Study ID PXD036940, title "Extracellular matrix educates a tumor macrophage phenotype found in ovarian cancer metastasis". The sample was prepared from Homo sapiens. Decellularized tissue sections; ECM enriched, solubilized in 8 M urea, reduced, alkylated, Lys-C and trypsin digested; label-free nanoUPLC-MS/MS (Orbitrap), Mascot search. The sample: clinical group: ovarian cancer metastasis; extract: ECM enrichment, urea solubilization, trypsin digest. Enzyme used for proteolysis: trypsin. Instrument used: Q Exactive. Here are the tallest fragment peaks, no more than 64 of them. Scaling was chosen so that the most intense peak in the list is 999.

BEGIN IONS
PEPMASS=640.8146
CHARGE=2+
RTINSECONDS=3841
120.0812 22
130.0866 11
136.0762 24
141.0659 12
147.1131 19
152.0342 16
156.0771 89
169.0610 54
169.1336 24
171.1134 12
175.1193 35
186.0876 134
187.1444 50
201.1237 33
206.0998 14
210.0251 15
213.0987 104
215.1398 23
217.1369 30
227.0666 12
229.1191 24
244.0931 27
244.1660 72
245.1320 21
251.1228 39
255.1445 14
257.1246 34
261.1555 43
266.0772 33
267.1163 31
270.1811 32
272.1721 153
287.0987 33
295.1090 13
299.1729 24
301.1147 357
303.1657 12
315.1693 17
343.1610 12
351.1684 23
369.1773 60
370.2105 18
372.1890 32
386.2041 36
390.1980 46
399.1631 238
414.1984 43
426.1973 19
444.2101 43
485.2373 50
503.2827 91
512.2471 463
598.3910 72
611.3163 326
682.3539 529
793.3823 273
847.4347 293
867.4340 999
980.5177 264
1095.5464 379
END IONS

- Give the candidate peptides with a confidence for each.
  GQDLGQAVLDAGH
How sure: almost certain
Other possibilities: none

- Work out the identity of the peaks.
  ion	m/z
y9	867.4340
y7	682.3539
y5	512.2471
y11	1095.5464
b3	301.1147
y6	611.3163
y8-17	793.3823
y10	980.5177
y4	399.1631
b2	186.0876
y2	213.0987
y1	156.0771
b2-17	169.0610
b4	414.1984
a4	386.2041
internal-GQA	257.1246
internal-DL-28	201.1237
internal-QD	244.0931
internal-DL	229.1191
internal-LGQ	299.1729
internal-LGQA	370.2105
internal-LG	171.1134